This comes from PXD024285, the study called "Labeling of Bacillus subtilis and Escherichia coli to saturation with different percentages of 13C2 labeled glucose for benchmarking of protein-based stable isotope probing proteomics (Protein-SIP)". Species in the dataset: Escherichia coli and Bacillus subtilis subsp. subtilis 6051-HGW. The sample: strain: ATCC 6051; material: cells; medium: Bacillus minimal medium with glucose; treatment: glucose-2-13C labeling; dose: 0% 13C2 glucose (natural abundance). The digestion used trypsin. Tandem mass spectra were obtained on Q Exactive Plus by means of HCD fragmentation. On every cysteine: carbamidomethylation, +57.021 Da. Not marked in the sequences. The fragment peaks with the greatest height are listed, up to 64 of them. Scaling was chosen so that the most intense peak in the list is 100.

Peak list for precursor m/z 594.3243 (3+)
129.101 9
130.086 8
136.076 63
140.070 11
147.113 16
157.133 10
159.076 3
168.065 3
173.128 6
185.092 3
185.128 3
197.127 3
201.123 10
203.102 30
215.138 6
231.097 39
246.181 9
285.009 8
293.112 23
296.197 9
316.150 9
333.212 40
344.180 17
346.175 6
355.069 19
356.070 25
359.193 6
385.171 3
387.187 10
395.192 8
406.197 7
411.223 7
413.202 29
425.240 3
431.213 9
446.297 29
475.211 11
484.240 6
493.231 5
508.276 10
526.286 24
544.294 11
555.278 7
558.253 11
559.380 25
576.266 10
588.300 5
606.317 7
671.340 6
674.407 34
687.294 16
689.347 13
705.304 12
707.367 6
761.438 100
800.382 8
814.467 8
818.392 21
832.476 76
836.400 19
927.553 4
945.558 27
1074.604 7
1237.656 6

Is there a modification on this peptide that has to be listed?
None.

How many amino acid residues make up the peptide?
Peptide length = 16 residues.

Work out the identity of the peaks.
129.10 y1-H2O; 130.09 y1-NH3; 136.08 imm(Y); 147.11 y1; 157.13 internal LA-CO; 159.08 internal AS; 173.13 internal LS-CO; 185.13 internal LA; 201.12 internal LS; 203.10 a2; 215.14 y4-NH3++; 231.10 b2; 246.18 y2; 293.11 internal YE; 316.15 internal SDI; 333.21 y3; 344.18 b3; 387.19 internal LASD; 406.20 internal IYE; 413.20 b4-H2O; 431.21 b4; 446.30 y4; 493.23 internal SIYE; 526.29 b5-H2O; 544.29 b5; 559.38 y5; 674.41 y6; 689.35 b6-H2O; 761.44 y7; 814.47 y8-H2O; 818.39 b7-H2O; 832.48 y8; 836.40 b7; 927.55 y9-H2O; 945.56 y9; 1074.60 y10; 1237.66 y11

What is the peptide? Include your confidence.
1) TELSIYELASDILSVK, 0.99

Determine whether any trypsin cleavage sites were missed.
Zero.

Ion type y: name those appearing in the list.
y1, y2, y3, y4, y5, y6, y7, y8, y9, y10 and y11.